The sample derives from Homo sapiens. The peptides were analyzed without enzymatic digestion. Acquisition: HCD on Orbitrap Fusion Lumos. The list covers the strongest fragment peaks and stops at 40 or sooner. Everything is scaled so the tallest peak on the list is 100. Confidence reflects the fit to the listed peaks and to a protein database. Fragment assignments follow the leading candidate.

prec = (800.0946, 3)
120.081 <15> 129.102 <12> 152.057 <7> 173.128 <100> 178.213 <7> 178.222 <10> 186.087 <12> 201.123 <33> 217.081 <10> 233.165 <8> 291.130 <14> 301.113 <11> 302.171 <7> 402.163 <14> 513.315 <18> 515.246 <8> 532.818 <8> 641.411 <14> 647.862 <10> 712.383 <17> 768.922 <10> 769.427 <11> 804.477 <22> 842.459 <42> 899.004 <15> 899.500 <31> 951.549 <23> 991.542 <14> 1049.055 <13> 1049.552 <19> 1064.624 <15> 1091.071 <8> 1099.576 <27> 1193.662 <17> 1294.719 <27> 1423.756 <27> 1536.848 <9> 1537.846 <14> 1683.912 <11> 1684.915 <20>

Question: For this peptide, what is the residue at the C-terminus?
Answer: The residue is alanine (A).

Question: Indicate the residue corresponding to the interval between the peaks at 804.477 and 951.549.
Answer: The gap equals 147.072 and corresponds to phenylalanine (F), which has a residue mass of 147.068.

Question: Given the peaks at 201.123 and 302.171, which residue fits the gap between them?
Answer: The step is 101.048; threonine (T) has residue mass 101.048 and matches it.

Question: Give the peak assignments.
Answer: {"immonium F": 120.081, "a2": 173.128, "int(GQ)": 186.087, "b2": 201.123, "int(TD)": 217.081, "int(DGQ)": 301.113, "b3": 302.171, "int(TDGQ)": 402.163, "y5": 513.315, "y9²⁺": 532.818, "y6": 641.411, "y11²⁺": 647.862, "y12²⁺": 712.383, "y13²⁺": 768.922, "y13²⁺ isotope": 769.427, "y7": 804.477, "y14²⁺": 842.459, "y15²⁺": 899.004, "y15²⁺ isotope": 899.500, "y8": 951.549, "y17²⁺": 991.542, "y18²⁺": 1049.055, "y18²⁺ isotope": 1049.552, "y9": 1064.624, "y19-NH3²⁺": 1091.071, "y19²⁺": 1099.576, "y10": 1193.662, "y11": 1294.719, "y12": 1423.756, "y13": 1536.848, "y13 isotope": 1537.846, "y14": 1683.912, "y14 isotope": 1684.915}

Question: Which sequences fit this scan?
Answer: SITDGQIFLETELFYKGIRPA
Estimated probability: 0.99